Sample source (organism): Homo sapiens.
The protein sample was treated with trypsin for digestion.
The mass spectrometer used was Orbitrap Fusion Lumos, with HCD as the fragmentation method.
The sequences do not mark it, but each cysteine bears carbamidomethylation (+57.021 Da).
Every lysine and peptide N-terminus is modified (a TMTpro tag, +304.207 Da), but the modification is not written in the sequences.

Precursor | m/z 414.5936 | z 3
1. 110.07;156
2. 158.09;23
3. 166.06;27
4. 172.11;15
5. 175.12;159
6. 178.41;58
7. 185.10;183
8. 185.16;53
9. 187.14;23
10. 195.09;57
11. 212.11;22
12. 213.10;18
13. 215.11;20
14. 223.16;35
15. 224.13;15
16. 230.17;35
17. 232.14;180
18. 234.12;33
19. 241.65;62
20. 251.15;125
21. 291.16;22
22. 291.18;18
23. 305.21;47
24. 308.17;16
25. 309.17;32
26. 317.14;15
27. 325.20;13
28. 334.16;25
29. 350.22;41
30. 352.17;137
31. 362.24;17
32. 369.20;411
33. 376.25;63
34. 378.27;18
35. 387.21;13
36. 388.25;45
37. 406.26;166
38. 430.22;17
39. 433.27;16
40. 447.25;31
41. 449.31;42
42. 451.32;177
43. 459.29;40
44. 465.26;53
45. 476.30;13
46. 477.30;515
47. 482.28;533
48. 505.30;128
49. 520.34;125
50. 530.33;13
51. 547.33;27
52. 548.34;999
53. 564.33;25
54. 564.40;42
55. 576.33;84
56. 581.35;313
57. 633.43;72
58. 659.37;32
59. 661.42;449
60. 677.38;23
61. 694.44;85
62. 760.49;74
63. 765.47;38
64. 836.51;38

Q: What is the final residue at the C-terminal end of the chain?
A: R = arginine.

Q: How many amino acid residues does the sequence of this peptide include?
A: Its length is 9 residues.

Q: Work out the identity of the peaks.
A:
110.07  H immonium
158.09  y1-NH3
175.12  y1
185.10  y3^2
195.09  HG internal
215.11  y2-NH3
223.16  LH-CO internal
232.14  y2
241.65  y4^2
251.15  LH internal
291.18  y5^2
305.21  whole tag
308.17  LHG internal
350.22  VLH internal
352.17  y3-NH3
369.20  y3
378.27  a1
406.26  b1
449.31  a2
459.29  b2-H2O
465.26  y4-NH3
477.30  b2
482.28  y4
520.34  a3
530.33  b3-H2O
548.34  b3
564.33  y5-NH3
581.35  y5
633.43  a4
661.42  b4
694.44  y6
760.49  b5
765.47  y7
836.51  y8

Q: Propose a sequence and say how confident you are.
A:
* TAALVLHGR [very high, 99%]

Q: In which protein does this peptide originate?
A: Protein FAM114A2 (FAM114A2, Q9NRY5), residues 396 to 404.

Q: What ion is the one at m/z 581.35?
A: Identity of m/z 581.35: y5 - the last 5 residues (VLHGR), charge 1+.

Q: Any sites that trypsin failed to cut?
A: It has none.

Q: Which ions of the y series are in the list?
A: y1, y2, y3, y4, y5, y6, y7 and y8.